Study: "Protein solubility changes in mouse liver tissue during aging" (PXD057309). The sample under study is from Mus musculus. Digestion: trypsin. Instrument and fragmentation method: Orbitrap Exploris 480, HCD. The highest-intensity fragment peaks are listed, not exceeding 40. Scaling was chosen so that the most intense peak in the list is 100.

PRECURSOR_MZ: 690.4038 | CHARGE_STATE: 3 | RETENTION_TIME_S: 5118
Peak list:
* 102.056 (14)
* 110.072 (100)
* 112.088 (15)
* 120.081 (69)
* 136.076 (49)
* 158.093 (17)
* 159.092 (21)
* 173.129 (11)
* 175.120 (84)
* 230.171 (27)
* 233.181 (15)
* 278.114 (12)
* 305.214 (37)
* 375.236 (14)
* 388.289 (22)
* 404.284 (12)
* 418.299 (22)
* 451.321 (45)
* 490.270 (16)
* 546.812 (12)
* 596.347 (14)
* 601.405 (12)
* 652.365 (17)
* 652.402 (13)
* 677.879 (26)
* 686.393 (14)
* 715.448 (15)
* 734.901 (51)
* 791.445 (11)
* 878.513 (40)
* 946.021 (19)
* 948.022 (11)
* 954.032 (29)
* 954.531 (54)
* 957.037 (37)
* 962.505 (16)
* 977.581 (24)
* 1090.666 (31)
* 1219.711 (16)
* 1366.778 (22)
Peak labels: {"y1": 175.120, "y3": 375.236, "y5": 601.405, "y6": 715.448, "y7": 878.513, "y8": 977.581, "y9": 1090.666, "y10": 1219.711, "y11": 1366.778, "b5^2": 490.270, "b6^2": 546.812, "b7^2": 596.347, "b8^2": 677.879, "b9^2": 734.901, "b10^2": 791.445, "y1-17": 158.093, "b3-17": 686.393, "b5-17": 962.505, "YN internal": 278.114, "immonium E": 102.056, "immonium R-17": 112.088, "immonium F": 120.081, "immonium Y": 136.076, "intact tag": 305.214}
Possible identities:
1. [TMTpro]-QNRFEIVYNLLSLR [secure]
Modified residues: a TMTpro tag on the N-terminus
Formula: C88[13C]7H154N24[15N]2O25
Precursor mass error: +6.8 ppm
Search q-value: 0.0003
Species: Mus musculus
Residues the ladder does not order: Q1-R3, S12-L13